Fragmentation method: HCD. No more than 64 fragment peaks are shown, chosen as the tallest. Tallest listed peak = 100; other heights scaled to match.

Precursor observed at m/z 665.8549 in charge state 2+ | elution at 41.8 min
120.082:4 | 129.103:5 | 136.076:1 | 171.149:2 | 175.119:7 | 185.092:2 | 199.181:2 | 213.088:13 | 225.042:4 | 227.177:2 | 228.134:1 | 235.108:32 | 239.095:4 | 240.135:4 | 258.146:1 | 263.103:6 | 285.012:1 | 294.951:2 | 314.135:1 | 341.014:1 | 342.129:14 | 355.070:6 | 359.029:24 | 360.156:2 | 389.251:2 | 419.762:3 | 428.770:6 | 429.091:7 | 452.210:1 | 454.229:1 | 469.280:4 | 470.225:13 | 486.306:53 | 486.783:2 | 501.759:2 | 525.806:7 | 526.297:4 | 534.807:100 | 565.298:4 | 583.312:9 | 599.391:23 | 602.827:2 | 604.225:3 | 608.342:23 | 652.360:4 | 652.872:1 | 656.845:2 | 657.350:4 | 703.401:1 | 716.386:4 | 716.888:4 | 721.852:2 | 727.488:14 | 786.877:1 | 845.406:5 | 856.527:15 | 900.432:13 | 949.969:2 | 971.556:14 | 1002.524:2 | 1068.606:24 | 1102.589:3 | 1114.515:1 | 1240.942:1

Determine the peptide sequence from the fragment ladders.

The precursor's neutral mass is 1329.695 Da, given m/z 665.8549 and charge 2+.

y ions, from the C-terminus, starting at water plus a proton (19.018):
y1 175.119: +156.101 = R
y3 389.251: +214.132 = a gap that fits L/I + T (order open)
y4 486.306: +97.055 = P
y5 599.391: +113.085 = L/I
y6 727.488: +128.097 = K
y7 856.527: +129.039 = E
y8 971.556: +115.029 = D
y9 1068.606: +97.050 = P
The last y ion falls 262.10 short of MH+, which corresponds to a gap that fits D + F, or M + M (order open)

Take a proton (1.007) as the start and read the b series from the N-terminus:
b2 263.103: +262.096 = a gap that fits D + F, or M + M (order open)
b3 360.156: +97.053 = P
b5 604.225: +244.069 = a gap that fits D + E, or M(+15.99) + P (order open)
b7 845.406: +241.181 = a gap that fits K + L/I (order open)

The steps fix [262.096 Da]PDEKLP[214.132 Da]R, where a mass stands for residues that they leave open. L = Leu or Ile.

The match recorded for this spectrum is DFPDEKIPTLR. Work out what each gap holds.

DF accounts for the 262.096 gap (calc. 262.095).
TL accounts for the 214.132 gap (calc. 214.132).
Its calculated mass is 1329.693 Da, and the precursor gives 1329.695.

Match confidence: firm
Ions assigned:
y1 175.12
y3 389.25
y4 486.31
y5 599.39
y6 727.49
y7 856.53
y7++ 428.77
y8 971.56
y9 1068.61
y9++ 534.81
y10++ 608.34
b2 263.10
b3 360.16
b5 604.23
b7 845.41
y4-NH3 469.28
y7-H2O++ 419.76
y9-H2O++ 525.81
y9-NH3++ 526.30
a2 235.11
p-H2O++ 656.85
PD-CO internal 185.09
PD internal 213.09
EK-H2O internal 240.14
EK internal 258.15
PDE internal 342.13
PDEK internal 470.23
PDEKI internal 583.31
Imm-F 120.08